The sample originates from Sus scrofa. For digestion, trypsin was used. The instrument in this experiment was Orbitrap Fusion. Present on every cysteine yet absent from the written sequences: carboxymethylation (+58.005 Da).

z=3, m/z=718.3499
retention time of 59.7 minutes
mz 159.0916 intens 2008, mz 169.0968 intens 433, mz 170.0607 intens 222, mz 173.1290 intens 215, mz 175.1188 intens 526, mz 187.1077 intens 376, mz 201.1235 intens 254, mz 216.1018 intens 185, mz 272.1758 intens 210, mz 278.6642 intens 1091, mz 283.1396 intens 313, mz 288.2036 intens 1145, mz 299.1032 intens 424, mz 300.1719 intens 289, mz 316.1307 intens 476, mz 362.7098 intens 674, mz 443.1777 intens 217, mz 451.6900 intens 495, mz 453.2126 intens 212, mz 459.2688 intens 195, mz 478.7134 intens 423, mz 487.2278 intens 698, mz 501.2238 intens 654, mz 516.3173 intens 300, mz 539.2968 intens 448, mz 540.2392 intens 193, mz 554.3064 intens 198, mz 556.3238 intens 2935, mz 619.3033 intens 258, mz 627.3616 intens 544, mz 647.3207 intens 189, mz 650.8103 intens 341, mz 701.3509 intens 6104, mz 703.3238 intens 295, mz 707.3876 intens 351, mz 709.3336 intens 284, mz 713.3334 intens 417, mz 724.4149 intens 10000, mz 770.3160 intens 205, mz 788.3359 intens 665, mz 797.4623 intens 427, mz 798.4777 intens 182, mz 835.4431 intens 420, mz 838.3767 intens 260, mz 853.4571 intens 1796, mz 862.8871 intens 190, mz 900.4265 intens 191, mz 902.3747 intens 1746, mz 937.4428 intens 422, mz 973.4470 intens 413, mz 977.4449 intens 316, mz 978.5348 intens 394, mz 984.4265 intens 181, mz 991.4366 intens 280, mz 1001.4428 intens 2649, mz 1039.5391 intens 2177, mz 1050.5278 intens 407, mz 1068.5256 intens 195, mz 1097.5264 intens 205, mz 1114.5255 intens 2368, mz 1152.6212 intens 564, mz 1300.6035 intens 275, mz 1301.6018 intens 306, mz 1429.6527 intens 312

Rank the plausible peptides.
DVTHSTM[+15.9949]NVLWEPAPGQVR
Reliability: near certain
Alternative assignments: nothing close

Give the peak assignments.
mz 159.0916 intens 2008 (Imm-W), mz 169.0968 intens 433 (internal-PA), mz 170.0607 intens 222 (unknown), mz 173.1290 intens 215 (internal-VT-CO), mz 175.1188 intens 526 (y(1)), mz 187.1077 intens 376 (a(2)), mz 201.1235 intens 254 (internal-VT), mz 216.1018 intens 185 (unknown), mz 272.1758 intens 210 (internal-LW-CO), mz 278.6642 intens 1091 (y(5) 2+), mz 283.1396 intens 313 (internal-PGQ), mz 288.2036 intens 1145 (unknown), mz 299.1032 intens 424 (unknown), mz 300.1719 intens 289 (internal-LW), mz 316.1307 intens 476 (internal-WE), mz 362.7098 intens 674 (y(7) 2+), mz 443.1777 intens 217 (b(8)-NH3 2+), mz 451.6900 intens 495 (b(8) 2+), mz 453.2126 intens 212 (b(4)), mz 459.2688 intens 195 (y(4)), mz 478.7134 intens 423 (unknown), mz 487.2278 intens 698 (unknown), mz 501.2238 intens 654 (b(9) 2+), mz 516.3173 intens 300 (unknown), mz 539.2968 intens 448 (y(5)-NH3), mz 540.2392 intens 193 (b(5)), mz 554.3064 intens 198 (unknown), mz 556.3238 intens 2935 (y(5)), mz 619.3033 intens 258 (unknown), mz 627.3616 intens 544 (y(6)), mz 647.3207 intens 189 (unknown), mz 650.8103 intens 341 (b(11) 2+), mz 701.3509 intens 6104 (unknown), mz 703.3238 intens 295 (unknown), mz 707.3876 intens 351 (y(7)-NH3), mz 709.3336 intens 284 (unknown), mz 713.3334 intens 417 (unknown), mz 724.4149 intens 10000 (y(7)), mz 770.3160 intens 205 (b(7)-H2O), mz 788.3359 intens 665 (b(7)), mz 797.4623 intens 427 (unknown), mz 798.4777 intens 182 (unknown), mz 835.4431 intens 420 (y(8)-H2O), mz 838.3767 intens 260 (b(8)-CH4SO), mz 853.4571 intens 1796 (y(8)), mz 862.8871 intens 190 (unknown), mz 900.4265 intens 191 (unknown), mz 902.3747 intens 1746 (b(8)), mz 937.4428 intens 422 (b(9)-CH4SO), mz 973.4470 intens 413 (a(9)), mz 977.4449 intens 316 (unknown), mz 978.5348 intens 394 (unknown), mz 984.4265 intens 181 (unknown), mz 991.4366 intens 280 (unknown), mz 1001.4428 intens 2649 (b(9)), mz 1039.5391 intens 2177 (y(9)), mz 1050.5278 intens 407 (b(10)-CH4SO), mz 1068.5256 intens 195 (unknown), mz 1097.5264 intens 205 (unknown), mz 1114.5255 intens 2368 (b(10)), mz 1152.6212 intens 564 (y(10)), mz 1300.6035 intens 275 (b(11)), mz 1301.6018 intens 306 (b(11) M+1), mz 1429.6527 intens 312 (b(12))

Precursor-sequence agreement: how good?
The theoretical m/z is 718.3530, which gives an error of -4.3 ppm.

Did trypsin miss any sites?
None.